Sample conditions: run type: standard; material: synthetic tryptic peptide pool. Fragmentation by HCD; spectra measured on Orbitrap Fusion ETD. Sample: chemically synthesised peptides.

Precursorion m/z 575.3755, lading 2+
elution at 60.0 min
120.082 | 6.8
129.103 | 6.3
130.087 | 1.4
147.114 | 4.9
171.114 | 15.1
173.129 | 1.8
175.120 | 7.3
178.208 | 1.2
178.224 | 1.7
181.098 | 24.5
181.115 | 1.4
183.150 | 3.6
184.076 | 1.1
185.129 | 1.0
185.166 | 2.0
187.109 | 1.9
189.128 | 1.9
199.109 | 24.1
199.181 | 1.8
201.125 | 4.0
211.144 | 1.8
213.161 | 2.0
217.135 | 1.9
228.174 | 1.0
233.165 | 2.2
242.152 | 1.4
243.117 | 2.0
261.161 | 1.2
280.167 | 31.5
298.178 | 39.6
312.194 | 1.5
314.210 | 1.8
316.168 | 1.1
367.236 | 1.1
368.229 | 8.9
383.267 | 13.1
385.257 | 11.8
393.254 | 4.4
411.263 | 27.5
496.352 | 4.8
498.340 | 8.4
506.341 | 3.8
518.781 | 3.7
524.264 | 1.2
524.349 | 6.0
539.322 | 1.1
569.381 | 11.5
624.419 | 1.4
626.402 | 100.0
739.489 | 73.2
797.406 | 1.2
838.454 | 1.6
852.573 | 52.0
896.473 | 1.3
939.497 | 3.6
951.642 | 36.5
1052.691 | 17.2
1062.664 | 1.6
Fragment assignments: 175.120 [y1] | 385.257 [y3] | 498.340 [y4] | 569.381 [y5] | 626.402 [y6] | 739.489 [y7] | 852.573 [y8] | 951.642 [y9] | 1052.691 [y10] | 199.109 [b2] | 298.178 [b3] | 411.263 [b4] | 524.349 [b5] | 368.229 [y3-NH3] | 181.098 [b2-H2O] | 280.167 [b3-H2O] | 393.254 [b4-H2O] | 506.341 [b5-H2O] | 171.114 [a2] | 383.267 [a4] | 496.352 [a5] | 173.129 [int. TV-CO] | 183.150 [int. LP-CO] | 185.129 [int. AL] | 185.166 [int. VL-CO] | 201.125 [int. TV] | 211.144 [int. LP] | 213.161 [int. VL] | 242.152 [int. LGA] | 314.210 [int. TVL]
Putative peptide: PTVLLGALPLR (99%)
Mods: none; Formula: C54H96N14O13; Calculated mass: 1148.7281 Da; Precursor mass error: +7.2 ppm; Explained intensity: 90%; Precursor neutral mass: 1148.736 Da; Order not shown by the fragments: P9-L10